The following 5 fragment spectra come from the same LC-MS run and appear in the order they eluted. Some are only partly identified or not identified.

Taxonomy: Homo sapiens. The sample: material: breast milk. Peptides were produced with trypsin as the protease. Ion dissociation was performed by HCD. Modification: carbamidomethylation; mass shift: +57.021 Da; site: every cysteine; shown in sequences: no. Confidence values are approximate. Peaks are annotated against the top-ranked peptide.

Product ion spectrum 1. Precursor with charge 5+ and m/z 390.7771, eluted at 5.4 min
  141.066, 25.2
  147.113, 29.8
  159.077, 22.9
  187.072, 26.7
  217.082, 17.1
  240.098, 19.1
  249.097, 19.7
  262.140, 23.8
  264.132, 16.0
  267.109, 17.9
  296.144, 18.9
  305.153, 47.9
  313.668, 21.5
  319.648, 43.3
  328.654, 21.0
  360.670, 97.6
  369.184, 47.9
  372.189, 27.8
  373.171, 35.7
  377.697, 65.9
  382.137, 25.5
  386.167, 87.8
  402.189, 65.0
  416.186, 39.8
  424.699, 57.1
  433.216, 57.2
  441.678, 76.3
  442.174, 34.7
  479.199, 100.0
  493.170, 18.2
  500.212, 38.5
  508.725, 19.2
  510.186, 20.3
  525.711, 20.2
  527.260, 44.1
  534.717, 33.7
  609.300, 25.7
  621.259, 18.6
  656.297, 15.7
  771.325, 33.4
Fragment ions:
147.113	y1
262.140	y2
527.260	y4
264.132	y4++
656.297	y5
328.654	y5++
771.325	y6
386.167	y6++
479.199	y8++
609.300	b5
305.153	b5++
369.184	b6++
433.216	b7++
372.189	y3-H2O
373.171	y3-NH3
319.648	y5-H2O++
441.678	y7-H2O++
442.174	y7-NH3++
534.717	y9-NH3++
296.144	b5-H2O++
360.670	b6-NH3++
424.699	b7-NH3++
159.077	internal GE-CO
187.072	internal GE
249.097	internal HE-H2O
267.109	internal HE
382.137	internal HED
500.212	internal DQQQ
Rank 1: VKHEDQQQGEDEHQDK (0.99)
Cleavages seen: 9 of 15 | Residues whose order the peaks leave open: V1-D5, G9-E10, H13-Q14

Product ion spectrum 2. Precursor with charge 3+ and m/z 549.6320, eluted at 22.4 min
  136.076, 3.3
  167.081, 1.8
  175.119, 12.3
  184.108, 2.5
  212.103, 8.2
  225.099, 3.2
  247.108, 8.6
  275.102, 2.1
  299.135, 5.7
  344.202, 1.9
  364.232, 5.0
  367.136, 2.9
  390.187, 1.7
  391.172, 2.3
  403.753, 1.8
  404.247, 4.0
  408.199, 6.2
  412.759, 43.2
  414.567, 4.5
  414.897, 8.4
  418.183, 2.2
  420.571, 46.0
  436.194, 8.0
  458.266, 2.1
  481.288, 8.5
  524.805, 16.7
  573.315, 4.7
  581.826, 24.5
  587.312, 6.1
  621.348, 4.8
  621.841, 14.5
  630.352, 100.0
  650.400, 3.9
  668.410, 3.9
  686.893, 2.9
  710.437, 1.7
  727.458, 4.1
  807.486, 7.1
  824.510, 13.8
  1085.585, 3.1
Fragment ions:
175.119	y1
727.458	y6
364.232	y6++
824.510	y7
412.759	y7++
481.288	y8++
524.805	y9++
581.826	y10++
630.352	y11++
420.571	y11+++
686.893	y12++
458.266	y12+++
275.102	b2
710.437	y6-NH3
807.486	y7-NH3
403.753	y7-H2O++
404.247	y7-NH3++
573.315	y10-NH3++
621.348	y11-H2O++
621.841	y11-NH3++
247.108	a2
184.108	internal PN-CO
212.103	internal PN
225.099	internal SH
299.135	internal PNS
436.194	internal PNSH
650.400	internal PPTVVR
136.076	immonium Y
Rank 1: [-17.0265]-QYLPNSHPPTVVRR (0.99)
Cleavages seen: 8 of 13 | Residues whose order the peaks leave open: Q1-Y2, P9-R13

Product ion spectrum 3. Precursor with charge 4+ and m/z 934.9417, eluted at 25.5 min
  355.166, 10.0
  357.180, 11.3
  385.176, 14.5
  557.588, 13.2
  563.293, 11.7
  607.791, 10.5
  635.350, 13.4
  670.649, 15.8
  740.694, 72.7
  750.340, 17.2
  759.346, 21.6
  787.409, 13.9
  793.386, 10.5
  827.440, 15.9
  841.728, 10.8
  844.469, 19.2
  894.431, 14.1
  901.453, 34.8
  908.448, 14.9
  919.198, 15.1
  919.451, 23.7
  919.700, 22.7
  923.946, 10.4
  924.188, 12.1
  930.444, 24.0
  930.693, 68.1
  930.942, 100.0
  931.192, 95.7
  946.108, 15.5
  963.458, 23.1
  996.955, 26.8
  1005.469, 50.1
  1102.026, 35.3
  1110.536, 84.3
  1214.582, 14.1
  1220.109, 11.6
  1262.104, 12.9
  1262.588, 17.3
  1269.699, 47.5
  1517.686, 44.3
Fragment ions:
557.588	y13+++
1005.469	y16++
670.649	y16+++
1110.536	y18++
740.694	y18+++
841.728	y21+++
946.108	y24+++
787.409	b6
901.453	b7
1214.582	b10
607.791	b10++
1517.686	b13
759.346	b13++
996.955	y16-NH3++
1102.026	y18-NH3++
750.340	b13-H2O++
930.444	precursor-H2O++++
930.693	precursor-NH3++++
930.942	precursor-NH3++++ isotope
931.192	precursor-NH3++++ 2nd isotope
Rank 1: YPERLQNPSESSEPIPLESREEYMNGMNRQR (0.60)

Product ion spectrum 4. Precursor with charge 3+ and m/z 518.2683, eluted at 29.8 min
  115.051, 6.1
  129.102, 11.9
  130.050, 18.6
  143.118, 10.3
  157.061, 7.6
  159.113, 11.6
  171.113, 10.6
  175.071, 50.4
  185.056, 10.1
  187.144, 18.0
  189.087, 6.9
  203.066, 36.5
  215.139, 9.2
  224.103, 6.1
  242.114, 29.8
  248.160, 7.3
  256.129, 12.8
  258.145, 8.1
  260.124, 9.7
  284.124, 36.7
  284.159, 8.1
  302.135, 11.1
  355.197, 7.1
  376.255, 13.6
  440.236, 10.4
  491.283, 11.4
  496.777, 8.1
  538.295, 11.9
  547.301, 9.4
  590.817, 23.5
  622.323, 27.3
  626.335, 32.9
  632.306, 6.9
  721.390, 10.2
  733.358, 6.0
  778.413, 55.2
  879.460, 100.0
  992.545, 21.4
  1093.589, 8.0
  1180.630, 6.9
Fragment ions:
248.160	y2
376.255	y3
491.283	y4
622.323	y5
721.390	y6
778.413	y7
879.460	y8
440.236	y8++
992.545	y9
496.777	y9++
1093.589	y10
547.301	y10++
1180.630	y11
590.817	y11++
626.335	y12++
203.066	b2
302.135	b3
129.102	y1-H2O
538.295	y10-H2O++
185.056	b2-H2O
284.124	b3-H2O
175.071	a2
143.118	internal VA-CO
171.113	internal VA
187.144	internal TI-CO
189.087	internal ST
215.139	internal TI
242.114	internal AST-H2O
258.145	internal SVA
260.124	internal AST
Rank 1: DSVASTITGVMDKTK (0.99)
Cleavages seen: 12 of 14 | Residues whose order the peaks leave open: D1-S2, T14-K15

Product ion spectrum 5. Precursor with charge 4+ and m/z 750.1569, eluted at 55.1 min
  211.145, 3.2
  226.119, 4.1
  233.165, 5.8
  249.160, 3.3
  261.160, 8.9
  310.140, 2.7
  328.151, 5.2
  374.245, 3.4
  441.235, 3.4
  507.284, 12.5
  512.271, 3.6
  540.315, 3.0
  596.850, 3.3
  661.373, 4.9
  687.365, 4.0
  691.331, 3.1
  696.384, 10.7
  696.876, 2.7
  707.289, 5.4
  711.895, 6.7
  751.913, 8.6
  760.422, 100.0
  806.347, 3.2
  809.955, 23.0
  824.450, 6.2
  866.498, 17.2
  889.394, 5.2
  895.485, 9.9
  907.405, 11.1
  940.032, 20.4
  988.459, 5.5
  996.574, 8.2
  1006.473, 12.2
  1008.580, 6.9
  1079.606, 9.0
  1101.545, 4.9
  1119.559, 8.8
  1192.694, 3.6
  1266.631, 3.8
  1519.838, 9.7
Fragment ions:
696.384	y6
824.450	y7
895.485	y8
1008.580	y9
1079.606	y10
1192.694	y11
596.850	y11++
661.373	y12++
711.895	y13++
1519.838	y14
760.422	y14++
507.284	y14+++
809.955	y15++
866.498	y16++
940.032	y17++
996.574	y18++
691.331	b6
907.405	b8
1006.473	b9
1119.559	b10
1266.631	b11
751.913	y14-NH3++
889.394	b8-H2O
988.459	b9-H2O
1101.545	b10-H2O
233.165	internal LF-CO
261.160	internal LF
310.140	internal PTE-H2O
328.151	internal PTE
374.245	internal LFL
441.235	internal PTEI
512.271	internal PTEIA
Rank 1: TVVDFETDVLFLVPTEIALAQHRANAK (0.99)
Cleavages seen: 15 of 26 | Residues whose order the peaks leave open: T1-E6, T7-D8, H22-K27